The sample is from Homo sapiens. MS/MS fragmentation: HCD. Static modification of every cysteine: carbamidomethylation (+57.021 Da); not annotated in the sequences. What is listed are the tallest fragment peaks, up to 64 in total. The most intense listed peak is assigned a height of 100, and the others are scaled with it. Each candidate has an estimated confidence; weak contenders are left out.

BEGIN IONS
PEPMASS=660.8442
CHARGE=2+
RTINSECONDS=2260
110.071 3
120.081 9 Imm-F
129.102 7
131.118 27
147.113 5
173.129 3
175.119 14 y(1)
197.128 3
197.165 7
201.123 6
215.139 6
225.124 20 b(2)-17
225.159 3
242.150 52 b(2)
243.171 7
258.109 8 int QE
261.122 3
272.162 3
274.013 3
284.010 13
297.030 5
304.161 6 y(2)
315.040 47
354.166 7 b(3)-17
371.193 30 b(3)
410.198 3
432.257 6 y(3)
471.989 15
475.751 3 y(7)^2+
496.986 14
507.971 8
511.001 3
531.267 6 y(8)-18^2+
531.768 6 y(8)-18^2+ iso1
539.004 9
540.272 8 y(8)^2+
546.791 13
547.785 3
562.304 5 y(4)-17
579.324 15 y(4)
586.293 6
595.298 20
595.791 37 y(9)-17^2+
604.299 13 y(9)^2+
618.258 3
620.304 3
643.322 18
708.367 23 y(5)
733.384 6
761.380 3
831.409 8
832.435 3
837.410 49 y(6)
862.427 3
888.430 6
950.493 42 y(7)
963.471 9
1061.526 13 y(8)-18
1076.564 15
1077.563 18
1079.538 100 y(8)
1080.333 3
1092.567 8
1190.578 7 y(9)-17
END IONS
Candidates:
1. LQELEEFKER: 0.70
2. LQEIEEFKER: 0.30